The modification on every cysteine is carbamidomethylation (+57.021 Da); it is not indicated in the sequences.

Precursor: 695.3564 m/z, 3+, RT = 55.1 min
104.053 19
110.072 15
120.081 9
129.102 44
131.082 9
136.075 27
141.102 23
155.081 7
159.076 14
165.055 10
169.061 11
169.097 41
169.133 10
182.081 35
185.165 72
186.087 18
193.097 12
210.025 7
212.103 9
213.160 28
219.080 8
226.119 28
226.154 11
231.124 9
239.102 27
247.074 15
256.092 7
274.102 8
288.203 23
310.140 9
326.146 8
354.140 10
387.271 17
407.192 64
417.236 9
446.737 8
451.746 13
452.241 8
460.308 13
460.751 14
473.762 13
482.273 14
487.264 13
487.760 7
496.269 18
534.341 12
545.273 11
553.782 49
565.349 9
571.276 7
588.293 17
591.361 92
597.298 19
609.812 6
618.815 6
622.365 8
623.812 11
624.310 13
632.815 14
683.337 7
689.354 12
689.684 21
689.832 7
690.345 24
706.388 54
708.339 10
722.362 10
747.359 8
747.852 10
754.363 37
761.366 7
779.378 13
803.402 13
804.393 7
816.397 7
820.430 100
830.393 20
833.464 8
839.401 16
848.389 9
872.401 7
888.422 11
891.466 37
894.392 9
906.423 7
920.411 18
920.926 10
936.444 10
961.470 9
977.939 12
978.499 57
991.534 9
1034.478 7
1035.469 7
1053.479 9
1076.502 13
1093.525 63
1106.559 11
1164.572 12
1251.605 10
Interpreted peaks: H immonium = 110.07 | F immonium = 120.08 | internal SA-CO = 131.08 | internal GP = 155.08 | internal SA = 159.08 | a2 = 185.17 | internal AN = 186.09 | internal PN = 212.10 | b2 = 213.16 | internal SAD-H2O = 256.09 | internal SAD = 274.10 | y2 = 288.20 | y3 = 387.27 | b8^2 = 417.24 | b9-H2O^2 = 451.75 | b9-NH3^2 = 452.24 | b4-H2O = 460.31 | b9^2 = 460.75 | b10-H2O^2 = 487.26 | b10-NH3^2 = 487.76 | b10^2 = 496.27 | y4 = 534.34 | b11-NH3^2 = 545.27 | b11^2 = 553.78 | b5 = 565.35 | b12-H2O^2 = 588.29 | y5 = 591.36 | b12^2 = 597.30 | b6 = 622.37 | b13-H2O^2 = 623.81 | b13-NH3^2 = 624.31 | b13^2 = 632.82 | precursor-H2O^3 = 689.35 | precursor-NH3^3 = 689.68 | b14^2 = 689.83 | y6 = 706.39 | b15^2 = 747.36 | y7-NH3 = 803.40 | y7 = 820.43 | b8 = 833.46 | y17^2 = 872.40 | y8 = 891.47 | y18^2 = 936.44 | y9-NH3 = 961.47 | y9 = 978.50 | b10 = 991.53 | y10-NH3 = 1076.50 | y10 = 1093.53 | b11 = 1106.56 | y11 = 1164.57 | y12 = 1251.61
Candidate sequences: {"VLKHSGPNSADSANDGFVRL": "almost certain"}
Chemical formula: C89H142N28O30
Monoisotopic mass: 2083.0447 Da
Precursor error: +1.3 ppm
Explained intensity: 58%
Bonds covered: 15 of 19
Precursor neutral mass: 2083.047 Da
Residues the ladder does not order: V1-L2, H4-S5, P7-N8, R19-L20

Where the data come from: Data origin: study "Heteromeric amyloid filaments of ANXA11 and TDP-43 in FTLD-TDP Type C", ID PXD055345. This one is from Homo sapiens. Proteolysis was carried out with chymotrypsin. The instrument in this experiment was Q Exactive Plus; ions were fragmented by HCD.